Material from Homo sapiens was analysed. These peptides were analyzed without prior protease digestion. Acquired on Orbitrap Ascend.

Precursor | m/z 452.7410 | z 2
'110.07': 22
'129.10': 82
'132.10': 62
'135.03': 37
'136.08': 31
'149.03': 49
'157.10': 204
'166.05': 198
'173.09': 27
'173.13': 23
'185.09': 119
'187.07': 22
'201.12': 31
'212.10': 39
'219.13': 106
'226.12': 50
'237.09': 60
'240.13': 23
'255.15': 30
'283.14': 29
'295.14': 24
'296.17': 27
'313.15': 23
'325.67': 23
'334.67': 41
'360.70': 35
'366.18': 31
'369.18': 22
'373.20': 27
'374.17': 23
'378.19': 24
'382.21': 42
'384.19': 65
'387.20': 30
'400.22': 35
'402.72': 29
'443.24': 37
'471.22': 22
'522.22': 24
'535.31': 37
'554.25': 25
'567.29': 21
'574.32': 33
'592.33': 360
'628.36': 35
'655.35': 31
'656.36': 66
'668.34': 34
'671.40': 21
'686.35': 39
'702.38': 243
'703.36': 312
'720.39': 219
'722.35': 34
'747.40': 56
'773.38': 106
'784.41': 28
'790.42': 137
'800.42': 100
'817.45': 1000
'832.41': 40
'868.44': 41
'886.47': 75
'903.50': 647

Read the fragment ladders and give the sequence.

Precursor: m/z 452.7410; charge: 2+; neutral mass: 903.467 Da.

Here is the y series, read from the C-terminus and starting from water plus a proton (19.018):
y1 132.10: +113.08 = L/I
y2 219.13: +87.03 = S
y? 535.31: +316.18 = a gap that this step does not resolve
y? 592.33: +57.02 = G
y? 720.39: +128.06 = Q
y? 817.45: +97.06 = P
The whole peptide (MH+) lies 87.02 above the last y ion, matching S

The b-ion series, read from the N-terminus, with a start of 1.007 (one proton):
b2 185.09: +184.08 = a gap (could be P + S, in either order)
b3 313.15: +128.06 = Q
b? 686.35: +373.20 = a gap that this step does not resolve
b? 773.38: +87.03 = S
From the final b ion to the whole peptide (MH+ minus water): 113.08 = L/I

These steps get as far as SPQG{316.18}SL, leaving the gaps open. L stands for leucine or isoleucine, which have the same mass.

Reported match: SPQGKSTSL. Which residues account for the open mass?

KST weighs 316.175, for the gap of 316.18.
Whole peptide: calculated 903.466 Da, measured 903.467.

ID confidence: confident, 99%
Peak assignments:
y1: 132.10
a2: 157.10
b2: 185.09
y2-18: 201.12
y2: 219.13
int(PQ): 226.12
int(PQG): 283.14
b3-18: 295.14
b3: 313.15
b7-18^2: 334.67
y7^2: 360.70
b8-18^2: 378.19
y8-18^2: 400.22
y5: 535.31
b6-18: 567.29
y6-18: 574.32
y6: 592.33
b7-18: 668.34
b7: 686.35
y7-18: 702.38
y7-17: 703.36
y7: 720.39
b8: 773.38
y8-17: 800.42
y8: 817.45